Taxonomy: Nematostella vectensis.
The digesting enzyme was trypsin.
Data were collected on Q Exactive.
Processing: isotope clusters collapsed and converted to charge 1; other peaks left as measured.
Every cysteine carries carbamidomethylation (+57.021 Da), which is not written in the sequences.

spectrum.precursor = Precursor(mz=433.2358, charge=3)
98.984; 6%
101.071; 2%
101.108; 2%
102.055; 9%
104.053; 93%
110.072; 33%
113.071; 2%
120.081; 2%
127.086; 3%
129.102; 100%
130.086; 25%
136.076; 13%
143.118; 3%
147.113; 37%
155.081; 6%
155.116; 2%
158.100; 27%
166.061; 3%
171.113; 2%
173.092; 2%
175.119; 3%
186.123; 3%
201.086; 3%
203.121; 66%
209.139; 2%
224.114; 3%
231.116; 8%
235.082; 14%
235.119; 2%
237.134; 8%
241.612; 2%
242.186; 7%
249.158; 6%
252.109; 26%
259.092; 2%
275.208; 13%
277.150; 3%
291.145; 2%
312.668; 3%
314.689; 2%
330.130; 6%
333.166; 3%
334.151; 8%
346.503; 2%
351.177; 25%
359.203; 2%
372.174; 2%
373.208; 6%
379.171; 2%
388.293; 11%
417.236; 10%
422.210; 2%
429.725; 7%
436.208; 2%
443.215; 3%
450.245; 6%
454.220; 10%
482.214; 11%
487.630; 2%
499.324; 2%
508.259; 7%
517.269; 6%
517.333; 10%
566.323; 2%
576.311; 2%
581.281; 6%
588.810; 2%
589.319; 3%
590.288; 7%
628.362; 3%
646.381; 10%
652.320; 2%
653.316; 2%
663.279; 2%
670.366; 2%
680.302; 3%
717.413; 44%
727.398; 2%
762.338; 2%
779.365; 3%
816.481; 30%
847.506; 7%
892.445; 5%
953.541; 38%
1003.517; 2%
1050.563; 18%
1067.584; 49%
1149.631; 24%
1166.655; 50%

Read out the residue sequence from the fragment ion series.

The 3+ precursor ion, m/z 433.2358, has neutral mass 1296.686 Da.

y ladder as read from the C-terminus, with water plus a proton (19.018) as the base:
y1 147.113: +128.095 = K
y2 275.208: +128.095 = K
y3 388.293: +113.085 = L/I
y4 517.333: +129.040 = E
y5 646.381: +129.048 = E
y6 717.413: +71.032 = A
y7 816.481: +99.068 = V
y8 953.541: +137.060 = H
y9 1067.584: +114.043 = N
y10 1166.655: +99.071 = V
Subtracting the last y ion from MH+: 131.04 = M

b fragments, read from the N-terminus, starting with one proton (1.007):
b2 231.116: +230.109 = tentatively E + T, or M + V, order unknown
b4 482.214: +251.098 = tentatively H + N, order unknown
b5 581.281: +99.067 = V
b6 652.320: +71.039 = A

Answer: the peptide is MVNHVAEELKK, with calculated mass 1296.686 Da. These steps cannot tell L from I.

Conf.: confident, 99%
Peak assignments:
- immonium K, 101.108
- immonium E, 102.055
- immonium M, 104.053
- immonium H, 110.072
- y1-H2O+, 129.102
- y1-NH3+, 130.086
- int VA-CO, 143.118
- y1+, 147.113
- int VA, 171.113
- int AE-CO, 173.092
- int AE, 201.086
- a2+, 203.121
- int HV-CO, 209.139
- int NH-CO, 224.114
- b2+, 231.116
- int HV, 237.134
- b4++, 241.612
- int LK, 242.186
- int NH, 252.109
- int EE, 259.092
- y2+, 275.208
- b5++, 291.145
- y5-H2O++, 314.689
- int AEE, 330.130
- int VNH, 351.177
- int EEL, 372.174
- y3+, 388.293
- int AEEL, 443.215
- int VNHV, 450.245
- a4+, 454.220
- b4+, 482.214
- y4-H2O+, 499.324
- y4+, 517.333
- b5+, 581.281
- y5-H2O+, 628.362
- y5+, 646.381
- b6+, 652.320
- y6+, 717.413
- y7+, 816.481
- y8+, 953.541
- y9-NH3+, 1050.563
- y9+, 1067.584
- y10-NH3+, 1149.631
- y10+, 1166.655